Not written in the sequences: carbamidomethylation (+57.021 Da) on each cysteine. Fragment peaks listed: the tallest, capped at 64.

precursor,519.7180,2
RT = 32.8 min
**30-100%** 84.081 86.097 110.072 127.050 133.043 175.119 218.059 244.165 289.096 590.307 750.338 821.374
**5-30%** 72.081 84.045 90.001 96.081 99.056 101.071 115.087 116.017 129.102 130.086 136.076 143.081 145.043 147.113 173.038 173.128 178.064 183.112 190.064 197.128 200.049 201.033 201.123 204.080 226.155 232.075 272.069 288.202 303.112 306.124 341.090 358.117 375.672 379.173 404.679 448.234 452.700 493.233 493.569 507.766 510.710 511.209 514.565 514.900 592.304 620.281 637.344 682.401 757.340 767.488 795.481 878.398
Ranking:
1. CGACAACLR - very high, 99%
Monoisotopic mass: 1037.4205 Da | Precursor error: +0.9 ppm | Bonds covered: 7 of 8 | Source protein: Methyl-CpG-binding domain protein 1 (MBD1, Q9UIS9) | Location: 338-346 | Measured neutral mass: 1037.421 Da | Order taken from the database: none
Ions assigned: 86.097 [imm. L/I]; 115.087 [int AA-CO]; 133.043 [a1]; 143.081 [int AA]; 175.119 [y1]; 190.064 [a2]; 200.049 [b2-H2O]; 204.080 [int AC-CO]; 218.059 [b2]; 232.075 [int AC]; 288.202 [y2]; 289.096 [b3]; 303.112 [int ACA]; 375.672 [y6^2]; 448.234 [y3]; 510.710 [p-H2O^2]; 511.209 [p-NH3^2]; 590.307 [y5]; 750.338 [y6]; 821.374 [y7]; 878.398 [y8]

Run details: Organism: Homo sapiens. Experimental condition: material: peripheral blood mononuclear cell nuclear extract; treatment: none (nuclear proteome); extract: nuclear extract, FASP digest; method: label-free, SAX fractionation; fraction: SAX pH 11. Enzyme used for proteolysis: trypsin. Acquired with HCD fragmentation.